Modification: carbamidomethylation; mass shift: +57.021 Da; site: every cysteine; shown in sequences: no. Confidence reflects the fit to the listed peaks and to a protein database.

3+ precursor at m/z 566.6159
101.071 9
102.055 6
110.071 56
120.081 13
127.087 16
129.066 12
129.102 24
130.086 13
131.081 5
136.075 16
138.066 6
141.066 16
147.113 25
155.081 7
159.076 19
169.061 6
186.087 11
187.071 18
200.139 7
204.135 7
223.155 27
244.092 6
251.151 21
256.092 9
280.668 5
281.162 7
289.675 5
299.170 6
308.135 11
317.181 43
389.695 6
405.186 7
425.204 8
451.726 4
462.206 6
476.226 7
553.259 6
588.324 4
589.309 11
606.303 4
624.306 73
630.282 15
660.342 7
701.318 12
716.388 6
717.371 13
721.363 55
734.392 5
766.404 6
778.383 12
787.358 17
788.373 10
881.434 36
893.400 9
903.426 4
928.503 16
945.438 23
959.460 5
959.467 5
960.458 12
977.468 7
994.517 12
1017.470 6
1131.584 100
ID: QGLHGLAGADGPP(ox)GHP(ox)GK
ID confidence: fair, 70%
Close rivals: other, speculative, 30%
Explained peaks:
y1 +K	147.113
y2 +G	204.135
y3 +P(ox)	317.181
y6 +P(ox)GH	624.306
y7 +P	721.363
y8 +G	778.383
y8^2	389.695
b2 +QG	186.087
b3 +L	299.170
b8	734.392
b11 +ADG	977.468
y1-H2O	129.102
y1-NH3	130.086
b2-NH3	169.061
b3-H2O	281.162
b5-NH3	476.226
b6-H2O	588.324
b6-NH3	589.309
b7-NH3	660.342
b8-H2O	716.388
b8-NH3	717.371
b10-NH3	903.426
b10-H2O^2	451.726
b11-H2O	959.467
b11-NH3	960.458
a1	101.071
int. GP-CO	127.087
int. AG	129.066
int. GP	155.081
int. AD-CO	159.076
int. AD	187.071
int. LH-CO	223.155
int. GAD	244.092
int. LH	251.151
int. P(ox)GH	308.135
int. PP(ox)GH	405.186
imm(H)	110.071

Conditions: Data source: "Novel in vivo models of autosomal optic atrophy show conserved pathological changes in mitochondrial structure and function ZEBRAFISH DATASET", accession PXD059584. Organism of origin: Danio rerio. Sample details: material: larval heads. The digestion used trypsin. The spectra were recorded on Q Exactive. Processing: isotope clusters collapsed and converted to charge 1; other peaks left as measured.